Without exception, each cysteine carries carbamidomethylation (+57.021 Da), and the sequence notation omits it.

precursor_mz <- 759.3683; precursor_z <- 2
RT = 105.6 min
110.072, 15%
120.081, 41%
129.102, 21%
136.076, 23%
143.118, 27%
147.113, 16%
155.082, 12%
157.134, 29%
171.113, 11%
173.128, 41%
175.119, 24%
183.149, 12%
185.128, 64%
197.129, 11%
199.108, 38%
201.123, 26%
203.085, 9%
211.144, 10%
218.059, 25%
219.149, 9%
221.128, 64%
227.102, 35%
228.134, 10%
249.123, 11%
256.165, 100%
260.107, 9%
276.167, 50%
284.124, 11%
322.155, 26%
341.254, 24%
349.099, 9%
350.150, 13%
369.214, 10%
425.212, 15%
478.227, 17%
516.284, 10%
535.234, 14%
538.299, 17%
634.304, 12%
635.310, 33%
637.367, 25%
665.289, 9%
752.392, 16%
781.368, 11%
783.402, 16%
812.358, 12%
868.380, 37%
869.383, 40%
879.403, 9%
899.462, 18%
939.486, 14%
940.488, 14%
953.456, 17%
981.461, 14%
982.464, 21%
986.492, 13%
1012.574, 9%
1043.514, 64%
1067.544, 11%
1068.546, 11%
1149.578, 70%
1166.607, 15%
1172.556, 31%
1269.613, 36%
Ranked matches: {"TFPEGSFDVIYSR": 0.99}
Mods: none | Calculated monoisotopic mass: 1516.7198 Da | Bonds covered: 10 of 12 | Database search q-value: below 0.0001 | Source protein: phosphoethanolamine N-methyltransferase (pmt, A0A8C4GPJ6) | Location: 341-353 | Taxon: Dicentrarchus labrax | Order taken from the database: T1-F2, Y11-S12
Identified fragments:
175.119  y1
425.212  y3
538.299  y4
637.367  y5
752.392  y6
899.462  y7
986.492  y8
1043.514  y9
1172.556  y10
1269.613  y11
635.310  y11^2+
249.123  b2
221.128  a2
284.124  PEG internal
120.081  imm F
136.076  imm Y

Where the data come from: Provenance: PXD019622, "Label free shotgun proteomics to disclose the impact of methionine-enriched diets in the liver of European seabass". The biological source of the sample is Dicentrarchus labrax. Sample details: material: liver; time: 85 days of feeding. Proteolytic enzyme: trypsin. Spectra were acquired on Q Exactive.